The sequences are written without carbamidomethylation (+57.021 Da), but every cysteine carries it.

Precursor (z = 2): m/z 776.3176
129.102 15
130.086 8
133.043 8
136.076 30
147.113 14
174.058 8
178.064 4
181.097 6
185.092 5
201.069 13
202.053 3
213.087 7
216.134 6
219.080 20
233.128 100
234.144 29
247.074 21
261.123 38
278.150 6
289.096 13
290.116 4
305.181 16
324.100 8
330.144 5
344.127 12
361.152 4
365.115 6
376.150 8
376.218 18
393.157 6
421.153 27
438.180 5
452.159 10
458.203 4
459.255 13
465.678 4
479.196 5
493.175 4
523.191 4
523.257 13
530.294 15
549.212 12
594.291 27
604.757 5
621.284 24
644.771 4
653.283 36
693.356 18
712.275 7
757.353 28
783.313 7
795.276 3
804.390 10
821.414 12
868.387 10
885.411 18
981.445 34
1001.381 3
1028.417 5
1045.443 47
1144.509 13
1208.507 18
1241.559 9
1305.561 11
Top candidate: MDPYCQYAM[Oxidation]AASK
Reliability: 99%
Elemental formula: C65H98N16O22S3
Monoisotopic mass: 1550.6204 Da
Precursor mass error: +0.2 ppm
Protein: 3-oxoacyl-[acyl-carrier-protein] synthase 2 (Cthe_0932, A3DDY7)
Taxon: Acetivibrio thermocellus
Neutral mass: 1550.621 Da
Residues the ladder does not order: M1-D2
Matched peaks: int(PY-CO) at 233.13; y9 at 1045.44; int(PY) at 261.12; y11²⁺ at 653.28; y9-CH4SO at 981.45; imm Y at 136.08; y2 at 234.14; y7 at 757.35; int(PYC) at 421.15; y6 at 594.29; y11-CH4SO²⁺ at 621.28; b2 at 247.07; a2 at 219.08; y4 at 376.22; y8 at 885.41; y7-CH4SO at 693.36; y10 at 1208.51; y3 at 305.18; y1-H2O at 129.10; y6-CH4SO at 530.29; y1 at 147.11; y5 at 523.26; y10-CH4SO at 1144.51; y5-CH4SO at 459.26; int(CQ) at 289.10; b3 at 344.13; y8-CH4SO at 821.41; int(PYCQ) at 549.21; y11 at 1305.56; y8-NH3 at 868.39; int(YCQ) at 452.16; y11-CH4SO at 1241.56; int(DPY) at 376.15; imm C(cam) at 133.04; int(YC) at 324.10; y1-NH3 at 130.09; int(DP) at 213.09; int(PYCQYA) at 783.31; int(PYCQY) at 712.28; y2-H2O at 216.13; int(DP-CO) at 185.09; y10²⁺ at 604.76; y9-NH3 at 1028.42; int(AM[Oxidation]A) at 290.12; y11-NH3²⁺ at 644.77; int(AM[Oxidation]AA) at 361.15; b6 at 795.28

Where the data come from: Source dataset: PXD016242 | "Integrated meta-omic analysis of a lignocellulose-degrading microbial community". Conditions of this sample: organism: SEM1b microbial consortium (Ruminiclostridium thermocellum, Coprothermobacter proteolyticus, Methanothermobacter thermautotrophicus and others); material: cells from culture; medium: spruce cellulose medium; time: 13 h. enzyme=trypsin. Acquisition: HCD on Q Exactive.